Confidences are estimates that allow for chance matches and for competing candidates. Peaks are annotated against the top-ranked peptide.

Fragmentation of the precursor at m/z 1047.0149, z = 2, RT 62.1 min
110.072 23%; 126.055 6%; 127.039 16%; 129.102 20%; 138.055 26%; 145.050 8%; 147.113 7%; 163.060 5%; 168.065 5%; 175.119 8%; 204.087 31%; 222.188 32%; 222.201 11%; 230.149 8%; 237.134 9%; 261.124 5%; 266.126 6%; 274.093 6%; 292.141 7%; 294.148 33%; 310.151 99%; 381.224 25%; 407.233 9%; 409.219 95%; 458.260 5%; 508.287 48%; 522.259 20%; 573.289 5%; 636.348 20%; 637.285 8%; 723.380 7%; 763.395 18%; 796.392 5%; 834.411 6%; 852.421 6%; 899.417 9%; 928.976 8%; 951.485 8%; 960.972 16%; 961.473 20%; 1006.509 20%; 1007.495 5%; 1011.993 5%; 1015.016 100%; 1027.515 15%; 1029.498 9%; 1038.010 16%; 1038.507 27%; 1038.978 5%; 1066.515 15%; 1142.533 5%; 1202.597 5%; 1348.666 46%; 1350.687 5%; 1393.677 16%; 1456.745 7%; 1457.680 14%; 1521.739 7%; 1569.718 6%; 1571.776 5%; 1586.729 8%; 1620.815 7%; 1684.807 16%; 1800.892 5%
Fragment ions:
147.113 → y1 +K
294.148 → y2 +M(+15.99)
407.233 → y3 +I
522.259 → y4 +D
637.285 → y5 +D
899.417 → y7 +YV
1027.515 → y8 +K
1142.533 → y9 +D
1457.680 → y12 +SEV
1684.807 → y14 +VQ
960.972 → y16(2+) +HV
310.151 → b3 +ATH
409.219 → b4 +V
508.287 → b5 +V
636.348 → b6 +Q
723.380 → b7 +S
852.421 → b8 +E
951.485 → b9 +V
1066.515 → b10 +D
1456.745 → b13 +KYV
1571.776 → b14 +D
129.102 → y1-H2O
230.149 → y2-CH4SO
458.260 → y4-CH4SO
573.289 → y5-CH4SO
1393.677 → y12-CH4SO
1521.739 → y13-CH4SO
1620.815 → y14-CH4SO
928.976 → y16-CH4SO(2+)
292.141 → b3-H2O
834.411 → b8-H2O
381.224 → a4
1015.016 → parent-CH4SO(2+)
1038.010 → parent-H2O(2+)
1038.507 → parent-NH3(2+)
237.134 → internal-HV
261.124 → internal-IM(+15.99)
110.072 → imm. H
961.473 → y16(2+) iso1
What it could be:
1. ATHVVQSEVDKYVDDIM(+15.99)K (high)
PTMs: oxidation on M17
Elemental formula: C90H145N23O32S
Cleavages seen: 15 of 17
Measured neutral mass: 2092.015 Da
Stretches of unproven order: A1-T2, Y12-V13

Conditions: Origin (species): Homo sapiens. Protein digestion was performed with trypsin. The fragmentation method was HCD.